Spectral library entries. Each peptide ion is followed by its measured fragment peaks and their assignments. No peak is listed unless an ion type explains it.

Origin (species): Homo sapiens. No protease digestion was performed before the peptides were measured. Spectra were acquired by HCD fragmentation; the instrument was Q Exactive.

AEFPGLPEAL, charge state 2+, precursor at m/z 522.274
86.097	100	L/I immonium
102.055	6	E immonium
120.081	44	F immonium
132.102	66	y1
155.082	9	int(PG)
173.092	18	a2
199.108	10	int(PE-CO)
201.087	43	b2
227.103	38	int(PE)
268.165	14	int(PGL)
277.119	3	int(EF)
298.140	23	int(PEA)
302.149	4	int(FPG)
348.156	7	b3
411.225	5	y4-H2O
415.234	4	int(FPGL)
429.234	54	y4
494.263	10	int(PGLPE)
502.231	4	b5
565.297	9	int(PGLPEA)
587.318	10	a6
615.314	23	b6
696.392	15	y7
712.366	5	b7
841.408	5	b8
Confidence: very strong

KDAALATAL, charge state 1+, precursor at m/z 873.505
84.081	57	K-NH3 immonium
86.097	27	L/I immonium
132.103	10	y1
173.093	5	int(AT)
187.072	10	int(DA)
244.129	22	b2
258.107	17	int(DAA)
315.167	21	b3
327.203	11	int(AALA)
357.212	15	y4-H2O
368.195	5	b4-H2O
371.194	15	int(DAAL)
386.205	26	b4
471.294	16	a5
481.279	12	b5-H2O
499.289	71	b5
542.333	14	a6
552.314	12	b6-H2O
570.325	100	b6
653.362	26	b7-H2O
671.371	63	b7
724.405	29	b8-H2O
742.413	86	b8
855.494	32	precursor-H2O
856.484	10	precursor-NH3
Confidence: very strong